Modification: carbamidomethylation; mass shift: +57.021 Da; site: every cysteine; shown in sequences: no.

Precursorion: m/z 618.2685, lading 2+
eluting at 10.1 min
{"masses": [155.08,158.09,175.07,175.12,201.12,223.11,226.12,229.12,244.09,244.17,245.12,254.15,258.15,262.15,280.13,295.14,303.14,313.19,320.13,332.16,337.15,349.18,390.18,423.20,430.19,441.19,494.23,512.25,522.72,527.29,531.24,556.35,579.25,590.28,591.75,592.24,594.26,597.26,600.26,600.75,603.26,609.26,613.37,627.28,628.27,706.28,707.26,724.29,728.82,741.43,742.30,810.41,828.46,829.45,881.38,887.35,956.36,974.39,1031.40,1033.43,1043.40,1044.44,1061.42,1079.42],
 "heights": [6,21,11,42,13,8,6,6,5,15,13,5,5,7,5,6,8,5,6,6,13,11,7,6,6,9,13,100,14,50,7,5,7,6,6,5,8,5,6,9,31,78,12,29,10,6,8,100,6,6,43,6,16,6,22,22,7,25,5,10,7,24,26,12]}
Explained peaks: 158.09 (y1-NH3); 175.07 (b2); 175.12 (y1); 245.12 (y2-NH3); 262.15 (y2); 320.13 (b3-H2O); 332.16 (y3-NH3); 349.18 (y3); 441.19 (y7-NH3²⁺); 494.23 (b4); 512.25 (y4); 522.72 (y8-NH3²⁺); 531.24 (y8²⁺); 592.24 (b5-NH3); 609.26 (b5); 627.28 (y5); 706.28 (b6-H2O); 707.26 (b6-NH3); 724.29 (b6); 742.30 (y6); 881.38 (y7-NH3); 887.35 (b7); 956.36 (b8-H2O); 974.39 (b8); 1033.43 (a9); 1043.40 (b9-H2O); 1044.44 (y8-NH3); 1061.42 (b9)
Hits:
1. SSYRDDYSSR 99%
PTMs: none | Error: +0.8 ppm | Intensity explained: 67% | Cleavages seen: 7 of 9 | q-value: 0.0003 | Protein: Heterogeneous nuclear ribonucleoprotein R-like isoform X1 (LOC104213308, A0A1U7VGV6) | Order taken from the database: Y3-R4

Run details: Taxon: Nicotiana benthamiana. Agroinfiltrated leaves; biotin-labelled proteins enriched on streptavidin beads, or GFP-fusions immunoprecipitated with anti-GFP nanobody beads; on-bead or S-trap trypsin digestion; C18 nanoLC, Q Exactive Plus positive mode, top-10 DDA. enzyme=trypsin. Dissociation method: HCD.